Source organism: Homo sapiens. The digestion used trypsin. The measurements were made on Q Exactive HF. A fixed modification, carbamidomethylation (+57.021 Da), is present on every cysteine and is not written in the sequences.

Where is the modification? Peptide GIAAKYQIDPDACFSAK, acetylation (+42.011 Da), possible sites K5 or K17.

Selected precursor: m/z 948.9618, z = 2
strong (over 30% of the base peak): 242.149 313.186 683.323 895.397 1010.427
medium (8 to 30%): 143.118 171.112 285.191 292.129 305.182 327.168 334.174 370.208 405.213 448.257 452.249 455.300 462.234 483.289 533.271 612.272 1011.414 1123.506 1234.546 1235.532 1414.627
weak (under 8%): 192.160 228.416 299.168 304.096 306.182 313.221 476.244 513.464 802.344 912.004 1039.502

There is a fit between y6 at 683.323, y8 at 895.397 and y9 at 1010.427 and K5, and none between y6 at 683.323, y8 at 895.397 and y9 at 1010.427 and K17. Site: K5. Peptide: GIAAK(ac)YQIDPDACFSAK.

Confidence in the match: secure, 99%
Annotation:
- 143.118: a2
- 171.112: b2
- 242.149: b3
- 285.191: a4
- 292.129: internal YQ
- 305.182: y3
- 306.182: internal K(ac)Y-CO
- 313.186: b4
- 334.174: internal K(ac)Y
- 405.213: internal AK(ac)Y
- 452.249: y4
- 455.300: a5
- 462.234: internal K(ac)YQ
- 483.289: b5
- 533.271: internal AK(ac)YQ
- 683.323: y6
- 895.397: y8
- 1010.427: y9
- 1123.506: y10
- 1234.546: y11-NH3
- 1414.627: y12